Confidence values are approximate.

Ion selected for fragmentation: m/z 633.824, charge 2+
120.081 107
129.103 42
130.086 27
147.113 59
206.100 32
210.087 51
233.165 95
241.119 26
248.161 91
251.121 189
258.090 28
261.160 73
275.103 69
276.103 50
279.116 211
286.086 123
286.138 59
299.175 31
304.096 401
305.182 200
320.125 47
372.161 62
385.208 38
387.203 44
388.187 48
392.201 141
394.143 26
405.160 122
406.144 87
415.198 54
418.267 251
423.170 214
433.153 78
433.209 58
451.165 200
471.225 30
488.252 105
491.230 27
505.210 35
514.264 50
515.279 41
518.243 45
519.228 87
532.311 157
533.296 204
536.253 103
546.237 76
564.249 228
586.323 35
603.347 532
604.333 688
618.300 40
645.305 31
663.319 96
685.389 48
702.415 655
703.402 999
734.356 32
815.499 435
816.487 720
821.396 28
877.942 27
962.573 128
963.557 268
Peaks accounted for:
y1 +K: 147.113
y2 +T: 248.161
y3 +G: 305.182
y4 +L: 418.267
y5 +N(deam): 533.296
y6 +A: 604.333
y7 +V: 703.402
y8 +L: 816.487
y9 +F: 963.557
b3 +GDM: 304.096
b4 +F: 451.165
b5 +L: 564.249
b6 +V: 663.319
b7 +A: 734.356
y1-18: 129.103
y1-17: 130.086
y5-18: 515.279
y6-18: 586.323
y7-18: 685.389
b3-18: 286.086
b4-18: 433.153
b5-18: 546.237
b6-18: 645.305
a3: 276.103
a4: 423.170
a5: 536.253
internal-FL-28: 233.165
internal-MF-28: 251.121
internal-FL: 261.160
internal-MF: 279.116
internal-VAN(deam): 286.138
internal-MFL: 392.201
internal-DMF: 394.143
Imm-F: 120.081
Best match: GDMFLVAN(deam)LGTK
Certainty: confident, 99%
Modified residues: deamidation on N8; Elemental formula: C56H91N13O18S; Theoretical neutral mass: 1265.6326 Da; Source protein: Biotinidase (BTD, P43251); Protein's organism: Homo sapiens; Precursor neutral mass: 1265.633 Da

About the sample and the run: The sample is from Homo sapiens. Enzymatic digestion was performed using trypsin. Fragmentation method: HCD.